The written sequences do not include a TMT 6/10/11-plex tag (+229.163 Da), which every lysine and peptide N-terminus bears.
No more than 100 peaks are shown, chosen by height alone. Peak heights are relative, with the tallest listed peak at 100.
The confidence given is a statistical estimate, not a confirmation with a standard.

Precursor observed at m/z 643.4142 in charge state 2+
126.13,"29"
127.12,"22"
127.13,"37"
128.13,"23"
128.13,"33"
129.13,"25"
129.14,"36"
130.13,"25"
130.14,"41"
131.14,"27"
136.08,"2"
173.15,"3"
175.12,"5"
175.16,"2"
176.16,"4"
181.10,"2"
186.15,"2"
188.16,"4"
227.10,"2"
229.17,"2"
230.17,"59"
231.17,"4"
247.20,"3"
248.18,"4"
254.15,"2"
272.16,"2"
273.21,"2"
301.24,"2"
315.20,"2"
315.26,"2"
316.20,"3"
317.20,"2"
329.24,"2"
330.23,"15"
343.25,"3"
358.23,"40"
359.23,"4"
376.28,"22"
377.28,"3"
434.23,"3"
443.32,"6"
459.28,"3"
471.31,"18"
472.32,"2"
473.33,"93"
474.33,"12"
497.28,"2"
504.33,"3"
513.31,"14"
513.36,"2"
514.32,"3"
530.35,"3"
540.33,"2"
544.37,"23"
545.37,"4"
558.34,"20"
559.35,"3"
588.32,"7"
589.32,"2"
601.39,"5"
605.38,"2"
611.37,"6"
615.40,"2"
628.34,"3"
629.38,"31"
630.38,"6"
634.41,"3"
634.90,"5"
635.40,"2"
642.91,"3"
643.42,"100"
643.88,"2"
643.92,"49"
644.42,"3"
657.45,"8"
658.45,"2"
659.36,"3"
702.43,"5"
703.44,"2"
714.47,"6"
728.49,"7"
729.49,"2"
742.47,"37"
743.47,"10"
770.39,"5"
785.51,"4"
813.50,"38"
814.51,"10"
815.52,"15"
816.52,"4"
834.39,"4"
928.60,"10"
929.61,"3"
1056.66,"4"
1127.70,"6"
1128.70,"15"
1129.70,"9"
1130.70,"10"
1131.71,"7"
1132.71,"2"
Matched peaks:
| m/z | ion |
|---|---|
| 643.42 | prec^2+ |
| 473.33 | y2 |
| 230.17 | tag ion |
| 643.92 | prec^2+ isotope |
| 130.14 | tag reporter |
| 358.23 | b1 |
| 813.50 | b6 |
| 742.47 | b5 |
| 127.13 | tag reporter |
| 129.14 | tag reporter |
| 128.13 | tag reporter |
| 629.38 | b4 |
| 126.13 | tag reporter |
| 131.14 | tag reporter |
| 129.13 | tag reporter |
| 130.13 | tag reporter |
| 544.37 | y3 |
| 128.13 | tag reporter |
| 376.28 | y1 |
| 127.12 | tag reporter |
| 558.34 | b3 |
| 471.31 | b2 |
| 330.23 | a1 |
| 815.52 | y6 |
| 474.33 | y2 isotope |
| 928.60 | y7 |
| 814.51 | b6 isotope |
| 743.47 | b5 isotope |
| 657.45 | y4 |
| 728.49 | y5 |
| 714.47 | a5 |
| 630.38 | b4 isotope |
| 443.32 | a2 |
| 611.37 | b4-H2O |
| 601.39 | a4 |
| 634.90 | prec-NH3^2+ |
| 816.52 | y6 isotope |
| 545.37 | y3 isotope |
| 231.17 | tag ion isotope |
| 785.51 | a6 |
| 359.23 | b1 isotope |
| 559.35 | b3 isotope |
| 929.61 | y7 isotope |
| 644.42 | prec^2+ 2nd isotope |
| 530.35 | a3 |
| 377.28 | y1 isotope |
| 634.41 | prec-H2O^2+ |
| 272.16 | LSA internal |
| 540.33 | b3-H2O |
| 635.40 | prec-NH3^2+ isotope |
| 472.32 | b2 isotope |
| 658.45 | y4 isotope |
| 254.15 | LSA-H2O internal |
| 729.49 | y5 isotope |
Top candidate: QLSALAPK
Conf.: high
Monoisotopic mass: 1284.8171 Da
Bond coverage: 7 of 7
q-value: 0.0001
Measured neutral mass: 1284.814 Da
Order not shown by the fragments: none

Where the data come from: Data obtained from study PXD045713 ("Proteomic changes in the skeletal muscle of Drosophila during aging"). Species of origin: Drosophila melanogaster. Sample details: run type: fraction series; strain: w1118; material: thorax (skeletal muscle), male; mixed conditions: age 1 week and 8 weeks; fraction: 6. Protease used: trypsin. Fragmentation: HCD; instrument: Orbitrap Fusion.